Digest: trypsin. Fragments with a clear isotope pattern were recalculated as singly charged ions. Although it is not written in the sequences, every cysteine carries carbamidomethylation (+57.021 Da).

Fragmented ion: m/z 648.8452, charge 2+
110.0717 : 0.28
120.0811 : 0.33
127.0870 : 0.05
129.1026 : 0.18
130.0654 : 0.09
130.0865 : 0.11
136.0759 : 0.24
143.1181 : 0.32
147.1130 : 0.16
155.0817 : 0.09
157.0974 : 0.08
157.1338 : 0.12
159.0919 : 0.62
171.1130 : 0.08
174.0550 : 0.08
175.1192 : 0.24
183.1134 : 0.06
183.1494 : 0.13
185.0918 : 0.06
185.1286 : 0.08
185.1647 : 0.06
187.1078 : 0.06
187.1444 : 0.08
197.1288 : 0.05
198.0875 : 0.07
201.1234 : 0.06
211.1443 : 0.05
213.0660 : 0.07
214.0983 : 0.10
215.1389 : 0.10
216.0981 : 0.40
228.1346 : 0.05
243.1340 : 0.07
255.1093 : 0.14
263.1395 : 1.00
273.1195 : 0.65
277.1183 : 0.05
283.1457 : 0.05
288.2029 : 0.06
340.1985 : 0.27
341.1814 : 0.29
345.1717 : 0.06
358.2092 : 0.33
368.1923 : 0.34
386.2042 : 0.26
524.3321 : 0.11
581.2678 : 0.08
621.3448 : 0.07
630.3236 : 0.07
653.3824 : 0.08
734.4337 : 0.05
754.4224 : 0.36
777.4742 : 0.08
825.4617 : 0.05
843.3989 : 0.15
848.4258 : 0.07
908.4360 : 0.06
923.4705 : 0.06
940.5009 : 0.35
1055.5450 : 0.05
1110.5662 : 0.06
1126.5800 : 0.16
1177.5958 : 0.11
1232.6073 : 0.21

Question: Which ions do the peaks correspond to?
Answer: {"110.0717": "Imm-H", "143.1181": "a2", "159.0919": "Imm-W", "171.1130": "b2", "175.1192": "y1", "288.2029": "y2", "524.3321": "y4", "754.4224": "y6", "923.4705": "y7-NH3", "940.5009": "y7", "1126.5800": "y8"}

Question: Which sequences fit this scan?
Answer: AVWWTEHVLR
Estimated confidence: 0.99

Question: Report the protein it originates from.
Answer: SFRICE_015719 (SFRICE_015719, A0A2H1VU94, Spodoptera frugiperda), residues 912 to 921 (other genes whose proteins hold it: 22).

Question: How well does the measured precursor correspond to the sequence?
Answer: Error in ppm: -1.3 (calculated m/z 648.8460).

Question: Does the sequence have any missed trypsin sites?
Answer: It has none.